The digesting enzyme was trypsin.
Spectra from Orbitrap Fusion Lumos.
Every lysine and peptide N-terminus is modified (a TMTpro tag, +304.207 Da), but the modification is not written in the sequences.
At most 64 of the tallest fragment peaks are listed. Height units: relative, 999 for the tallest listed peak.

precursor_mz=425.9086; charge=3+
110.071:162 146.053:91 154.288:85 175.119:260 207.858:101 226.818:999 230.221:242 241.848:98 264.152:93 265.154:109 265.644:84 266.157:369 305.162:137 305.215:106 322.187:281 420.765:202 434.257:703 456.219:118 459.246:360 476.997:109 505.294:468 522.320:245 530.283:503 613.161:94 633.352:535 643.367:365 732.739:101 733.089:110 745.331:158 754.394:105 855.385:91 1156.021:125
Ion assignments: 175.119 -> y1+ +R | 322.187 -> y2+ +F | 459.246 -> y3+ +H | 530.283 -> y4+ +A | 265.644 -> y4++ | 643.367 -> y5+ +L | 434.257 -> b1+ +E | 505.294 -> b2+ +A | 633.352 -> b3+ +Q | 305.162 -> y2-NH3+ | 754.394 -> y6-NH3+ | 110.071 -> Imm-H | 305.215 -> tag ion
Suggested sequence: EAQLAHFR
P(correct): 0.99
Modifications: only the fixed ones | Matched intensity: 53% | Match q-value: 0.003 | Measured neutral mass: 1274.704 Da